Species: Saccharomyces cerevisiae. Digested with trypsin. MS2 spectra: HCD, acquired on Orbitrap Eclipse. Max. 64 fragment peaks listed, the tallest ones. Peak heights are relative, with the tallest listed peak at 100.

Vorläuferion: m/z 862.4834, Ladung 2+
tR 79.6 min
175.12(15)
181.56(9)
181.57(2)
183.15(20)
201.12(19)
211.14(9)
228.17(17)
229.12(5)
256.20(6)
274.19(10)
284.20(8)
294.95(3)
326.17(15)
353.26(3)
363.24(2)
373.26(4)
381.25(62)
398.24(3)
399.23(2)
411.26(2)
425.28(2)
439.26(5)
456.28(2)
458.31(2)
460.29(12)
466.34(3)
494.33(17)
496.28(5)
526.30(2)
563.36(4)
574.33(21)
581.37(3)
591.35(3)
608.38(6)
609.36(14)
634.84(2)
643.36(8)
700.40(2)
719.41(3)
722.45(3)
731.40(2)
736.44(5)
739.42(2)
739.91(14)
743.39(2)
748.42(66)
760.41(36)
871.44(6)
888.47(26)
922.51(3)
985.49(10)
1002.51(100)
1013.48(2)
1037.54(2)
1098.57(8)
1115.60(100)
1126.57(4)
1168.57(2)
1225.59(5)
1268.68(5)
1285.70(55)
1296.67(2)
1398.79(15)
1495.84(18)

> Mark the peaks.
175.12 = y(1); 183.15 = LP-CO internal; 201.12 = a(2); 211.14 = LP internal; 229.12 = b(2); 256.20 = LK(ac)-CO internal; 274.19 = y(2); 284.20 = LK(ac) internal; 326.17 = b(3); 373.26 = y(3); 381.25 = PLK(ac) internal; 398.24 = K(ac)LN internal; 411.26 = a(4); 439.26 = b(4); 460.29 = y(4); 494.33 = LPLK(ac) internal; 526.30 = K(ac)LNQ internal; 574.33 = y(5); 581.37 = a(5); 591.35 = b(5)-H2O; 608.38 = PLK(ac)LN internal; 609.36 = b(5); 634.84 = y(10)-NH3 2+; 643.36 = y(10) 2+; 722.45 = b(6); 736.44 = PLK(ac)LNQ internal; 739.42 = y(12)-H2O 2+; 739.91 = y(12)-NH3 2+; 743.39 = y(6)-NH3; 748.42 = y(12) 2+; 760.41 = y(6); 871.44 = y(7)-NH3; 888.47 = y(7); 985.49 = y(8)-NH3; 1002.51 = y(8); 1098.57 = y(9)-NH3; 1115.60 = y(9); 1268.68 = y(10)-NH3; 1285.70 = y(10); 1398.79 = y(11); 1495.84 = y(12)

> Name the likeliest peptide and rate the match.
DLPLK(ac)LNQWNSVVR, probability 99%

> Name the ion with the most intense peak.
The annotation at m/z 1002.51 is y(8), which stands for the last 8 residues (NQWNSVVR), charge 1+.